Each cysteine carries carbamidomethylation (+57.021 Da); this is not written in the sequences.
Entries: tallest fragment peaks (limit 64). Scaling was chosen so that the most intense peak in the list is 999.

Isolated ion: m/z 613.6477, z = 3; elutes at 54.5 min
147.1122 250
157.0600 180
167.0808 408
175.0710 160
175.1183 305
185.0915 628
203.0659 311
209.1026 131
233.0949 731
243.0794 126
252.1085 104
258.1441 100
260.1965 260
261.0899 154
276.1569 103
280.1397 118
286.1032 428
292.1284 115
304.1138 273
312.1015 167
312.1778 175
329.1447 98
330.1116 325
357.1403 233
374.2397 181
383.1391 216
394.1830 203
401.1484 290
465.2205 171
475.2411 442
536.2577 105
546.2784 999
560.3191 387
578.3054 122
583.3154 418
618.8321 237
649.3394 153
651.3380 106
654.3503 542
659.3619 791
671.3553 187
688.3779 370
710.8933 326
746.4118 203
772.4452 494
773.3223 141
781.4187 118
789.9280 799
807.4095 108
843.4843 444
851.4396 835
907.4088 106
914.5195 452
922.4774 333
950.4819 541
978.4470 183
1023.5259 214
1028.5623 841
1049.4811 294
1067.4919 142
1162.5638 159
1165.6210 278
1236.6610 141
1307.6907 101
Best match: EMSAIAAHNAALLAYHR (99%)
Mods: none
Calculated monoisotopic mass: 1837.9257 Da
Cleavages seen: 15 of 16
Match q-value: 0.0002
Taxon: Homo sapiens
Neutral mass: 1837.921 Da
Peak annotations: y1 175.1183; internal AH 209.1026; a2 233.0949; b2-H2O 243.0794; internal HN 252.1085; b2 261.0899; internal AAH 280.1397; y2 312.1778; b3-H2O 330.1116; internal AAHN 394.1830; b4-H2O 401.1484; y3 475.2411; y4 546.2784; y10++ 583.3154; y11++ 618.8321; y12++ 654.3503; y5 659.3619; y13++ 710.8933; y14++ 746.4118; y6 772.4452; y15-NH3++ 781.4187; y15++ 789.9280; y7 843.4843; b9-H2O 907.4088; y8 914.5195; b10-H2O 978.4470; y9 1028.5623; b11-H2O 1049.4811; b11 1067.4919; b12-H2O 1162.5638; y10 1165.6210; y11 1236.6610; y12 1307.6907

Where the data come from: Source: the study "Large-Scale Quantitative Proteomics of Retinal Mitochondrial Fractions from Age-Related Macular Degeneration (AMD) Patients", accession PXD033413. Organism of origin: Homo sapiens. The digesting enzyme was trypsin. Run on Orbitrap Fusion Lumos.